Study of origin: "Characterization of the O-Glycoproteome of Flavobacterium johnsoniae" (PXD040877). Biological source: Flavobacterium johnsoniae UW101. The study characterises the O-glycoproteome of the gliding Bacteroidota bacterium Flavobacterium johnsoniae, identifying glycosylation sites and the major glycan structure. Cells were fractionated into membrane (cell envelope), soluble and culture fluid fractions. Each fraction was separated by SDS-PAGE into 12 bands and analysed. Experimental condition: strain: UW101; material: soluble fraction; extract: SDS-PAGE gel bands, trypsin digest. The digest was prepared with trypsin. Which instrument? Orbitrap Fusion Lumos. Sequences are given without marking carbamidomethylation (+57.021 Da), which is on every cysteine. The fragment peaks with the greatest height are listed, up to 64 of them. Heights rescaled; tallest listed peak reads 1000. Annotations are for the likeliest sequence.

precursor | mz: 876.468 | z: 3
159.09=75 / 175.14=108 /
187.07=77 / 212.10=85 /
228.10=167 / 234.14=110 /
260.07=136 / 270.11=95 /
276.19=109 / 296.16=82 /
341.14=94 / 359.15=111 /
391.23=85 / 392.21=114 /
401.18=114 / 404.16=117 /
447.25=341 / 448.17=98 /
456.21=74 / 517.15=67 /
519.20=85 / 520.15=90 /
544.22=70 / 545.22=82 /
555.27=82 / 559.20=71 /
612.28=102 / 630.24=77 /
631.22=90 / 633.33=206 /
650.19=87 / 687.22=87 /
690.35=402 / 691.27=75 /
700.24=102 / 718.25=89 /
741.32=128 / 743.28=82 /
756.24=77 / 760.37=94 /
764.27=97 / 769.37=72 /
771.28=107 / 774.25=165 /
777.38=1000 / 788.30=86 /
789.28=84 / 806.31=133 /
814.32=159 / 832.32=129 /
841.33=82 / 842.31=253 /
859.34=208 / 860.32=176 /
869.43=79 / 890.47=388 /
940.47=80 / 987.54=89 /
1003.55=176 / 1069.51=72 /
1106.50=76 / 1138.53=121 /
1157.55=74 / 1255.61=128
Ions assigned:
| m/z | ion |
|---|---|
| 234.14 | y2 |
| 392.21 | y4 |
| 555.27 | y5 |
| 869.43 | y9 |
| 940.47 | y10 |
| 1069.51 | y11 |
| 1255.61 | y13 |
| 987.54 | b19^2 |
| 1138.53 | y12-18 |
Candidates: {"KIAFDKPVQVFVVSEAGASVYSASK": "90%"}
Mods: none
Elemental formula: C121H191N29O36
Theoretical neutral mass: 2626.4007 Da
Matched intensity: 10%
Bond coverage: 8 of 24
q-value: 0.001
Protein: RNA binding S1 domain protein (Fjoh_1021, A5FL63)
Protein positions: 389-413
Protein's organism: Flavobacterium johnsoniae
Residues the ladder does not order: K1-V12, V13-S14, G17-S19, S22-A23, S24-K25